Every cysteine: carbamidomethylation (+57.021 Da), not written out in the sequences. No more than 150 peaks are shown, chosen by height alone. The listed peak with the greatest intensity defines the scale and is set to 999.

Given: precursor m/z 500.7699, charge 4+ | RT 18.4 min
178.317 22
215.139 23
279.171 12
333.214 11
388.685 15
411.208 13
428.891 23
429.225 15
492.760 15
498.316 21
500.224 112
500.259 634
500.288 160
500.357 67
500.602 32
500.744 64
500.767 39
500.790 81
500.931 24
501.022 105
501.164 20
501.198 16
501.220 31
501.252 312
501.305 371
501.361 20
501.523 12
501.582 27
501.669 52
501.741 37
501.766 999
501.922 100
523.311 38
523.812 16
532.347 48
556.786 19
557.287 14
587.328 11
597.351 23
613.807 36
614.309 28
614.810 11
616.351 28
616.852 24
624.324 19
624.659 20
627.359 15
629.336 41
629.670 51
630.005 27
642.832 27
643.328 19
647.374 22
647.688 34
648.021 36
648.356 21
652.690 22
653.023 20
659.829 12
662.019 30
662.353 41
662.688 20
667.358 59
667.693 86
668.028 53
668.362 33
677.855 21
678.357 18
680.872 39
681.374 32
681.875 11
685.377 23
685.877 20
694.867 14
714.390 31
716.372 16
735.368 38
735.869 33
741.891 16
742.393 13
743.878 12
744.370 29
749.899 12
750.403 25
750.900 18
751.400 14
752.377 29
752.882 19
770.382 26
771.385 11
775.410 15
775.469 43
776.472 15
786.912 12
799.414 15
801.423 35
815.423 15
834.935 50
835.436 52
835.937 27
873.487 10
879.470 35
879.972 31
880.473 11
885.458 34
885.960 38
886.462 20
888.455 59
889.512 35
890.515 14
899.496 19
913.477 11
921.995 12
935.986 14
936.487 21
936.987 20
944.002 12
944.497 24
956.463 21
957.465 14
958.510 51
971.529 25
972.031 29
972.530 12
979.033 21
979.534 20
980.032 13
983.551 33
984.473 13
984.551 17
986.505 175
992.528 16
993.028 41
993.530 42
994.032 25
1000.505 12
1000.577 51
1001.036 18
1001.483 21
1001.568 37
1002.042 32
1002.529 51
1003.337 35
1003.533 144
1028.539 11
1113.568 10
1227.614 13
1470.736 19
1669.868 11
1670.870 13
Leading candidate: LTTAKDKNRWEDPGKQL [0.99]
Elemental formula: C87H142N26O28; Theoretical neutral mass: 1999.0487 Da; Precursor error: +0.9 ppm; Explained intensity: 23%; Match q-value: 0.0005; Organism: Homo sapiens; Residues whose order the peaks leave open: D12-P13
Peaks accounted for: 770.382 z7, 956.463 z8, 556.786 z9++, 613.807 z10++, 677.855 z11++, 735.368 z12++, 799.414 z13++, 834.935 z14++, 885.458 z15++, 935.986 z16++, 624.324 z16+++, 215.139 b2, 333.214 c3, 532.347 c5, 647.374 c6, 775.469 c7, 889.512 c8, 523.311 c9++, 616.351 c10++, 680.872 c11++, 786.912 c13++, 815.423 c14++, 879.470 c15++, 629.336 c16+++, 771.385 z7+H, 957.465 z8+H, 1113.568 z9+H, 1227.614 z10+H, 1470.736 z12+H, 1669.868 z14+H, 500.767 prec++++, 667.358 prec+++, 523.812 c9++ isotope, 557.287 z9++ isotope, 614.309 z10++ isotope, 614.810 z10++ 2nd isotope, 616.852 c10++ isotope, 624.659 z16+++ isotope, 629.670 c16+++ isotope, 630.005 c16+++ 2nd isotope, 667.693 prec+++ isotope, 668.028 prec+++ 2nd isotope, 668.362 prec+++ 3rd isotope, 678.357 z11++ isotope, 681.374 c11++ isotope, 681.875 c11++ 2nd isotope, 735.869 z12++ isotope, 776.472 c7 isotope, 835.436 z14++ isotope, 835.937 z14++ 2nd isotope, 879.972 c15++ isotope, 880.473 c15++ 2nd isotope, 885.960 z15++ isotope, 886.462 z15++ 2nd isotope, 890.515 c8 isotope, 936.487 z16++ isotope, 936.987 z16++ 2nd isotope, 1670.870 z14+H isotope

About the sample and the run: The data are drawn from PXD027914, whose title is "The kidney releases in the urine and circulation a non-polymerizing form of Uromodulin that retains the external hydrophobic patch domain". The biological source of the sample is Homo sapiens. Sample conditions: method: Orbitrap Fusion Lumos, chymotrypsin digest, EThcD. Protease used: chymotrypsin. Acquired with EThcD fragmentation.